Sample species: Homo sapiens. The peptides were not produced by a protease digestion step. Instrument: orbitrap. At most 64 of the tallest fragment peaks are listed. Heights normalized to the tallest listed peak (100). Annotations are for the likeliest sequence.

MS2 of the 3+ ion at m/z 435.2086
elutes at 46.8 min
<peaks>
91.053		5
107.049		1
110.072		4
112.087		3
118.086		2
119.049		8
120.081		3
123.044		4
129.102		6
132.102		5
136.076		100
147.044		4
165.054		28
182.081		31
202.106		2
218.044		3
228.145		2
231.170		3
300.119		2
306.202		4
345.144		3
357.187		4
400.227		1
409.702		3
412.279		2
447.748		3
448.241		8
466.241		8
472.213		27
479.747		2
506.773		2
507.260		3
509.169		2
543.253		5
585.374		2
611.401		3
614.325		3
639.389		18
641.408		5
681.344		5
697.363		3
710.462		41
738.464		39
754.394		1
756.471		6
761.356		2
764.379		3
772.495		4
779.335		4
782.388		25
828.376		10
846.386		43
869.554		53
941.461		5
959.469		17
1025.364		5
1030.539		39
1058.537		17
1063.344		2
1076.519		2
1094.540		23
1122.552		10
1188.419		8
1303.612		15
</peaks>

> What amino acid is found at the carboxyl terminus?
Tyrosine, Y.

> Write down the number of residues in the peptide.
It has 10 residues.

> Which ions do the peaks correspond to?
136.076 [immonium Y], 846.386 [b7], 182.081 [y1], 472.213 [b4], 782.388 [b7-CH4SO], 1094.540 [a9], 1058.537 [b9-CH4SO], 959.469 [b8], 1303.612 [precursor], 828.376 [b7-H2O], 1122.552 [b9], 543.253 [b5], 941.461 [b8-H2O], 357.187 [b3], 697.363 [y5-CH4SO], 345.144 [y2], 112.087 [immonium R-NH3], 614.325 [y4], 228.145 [b2], 761.356 [y5]

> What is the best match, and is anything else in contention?
- RAEDAM[Oxidation]RLYY, probability 99%

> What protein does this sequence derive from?
DNA-directed RNA polymerase II subunit RPB9 (POLR2I, P36954), residues 103 to 112.

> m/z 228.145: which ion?
m/z 228.145: b2, the first 2 residues (RA), charge 1+.